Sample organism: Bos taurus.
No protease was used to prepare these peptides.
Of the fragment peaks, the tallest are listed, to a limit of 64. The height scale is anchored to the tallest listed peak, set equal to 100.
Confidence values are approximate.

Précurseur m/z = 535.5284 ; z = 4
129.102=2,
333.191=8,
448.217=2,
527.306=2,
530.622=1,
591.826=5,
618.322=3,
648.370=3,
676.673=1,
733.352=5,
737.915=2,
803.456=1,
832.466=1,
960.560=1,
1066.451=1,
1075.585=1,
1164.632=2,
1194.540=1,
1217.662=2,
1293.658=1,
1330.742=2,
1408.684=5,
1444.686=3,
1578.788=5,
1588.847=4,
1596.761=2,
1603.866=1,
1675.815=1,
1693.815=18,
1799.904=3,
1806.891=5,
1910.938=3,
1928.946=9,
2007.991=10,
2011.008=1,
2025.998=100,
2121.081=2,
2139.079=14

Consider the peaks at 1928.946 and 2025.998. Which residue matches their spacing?
The distance between the peaks is 97.052, which fits the residue mass of proline (P), 97.053.

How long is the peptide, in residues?
Peptide length = 18 residues.

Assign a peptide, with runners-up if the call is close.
{"LPENLKHLKDSMDGLDWK": "99%"}

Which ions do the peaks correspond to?
- 129.102: y1-H2O
- 333.191: y2
- 448.217: y3
- 618.322: y5
- 733.352: y6
- 832.466: b7
- 1066.451: y9
- 1194.540: y10
- 1444.686: y12
- 1578.788: b14
- 1799.904: y15
- 1806.891: b16
- 1910.938: y16-H2O
- 1928.946: y16
- 2007.991: y17-H2O
- 2025.998: y17
- 2139.079: precursor

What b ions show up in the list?
b7, b14 and b16.

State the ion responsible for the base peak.
The identity of the m/z 2025.998 peak is y17: the last 17 residues (PENLKHLKDSMDGLDWK), charge 1+.

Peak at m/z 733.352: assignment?
Assignment for m/z 733.352: y6, i.e. the last 6 residues (DGLDWK), charge 1+.

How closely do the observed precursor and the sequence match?
Error in ppm: +0.7 (calculated m/z 535.5280).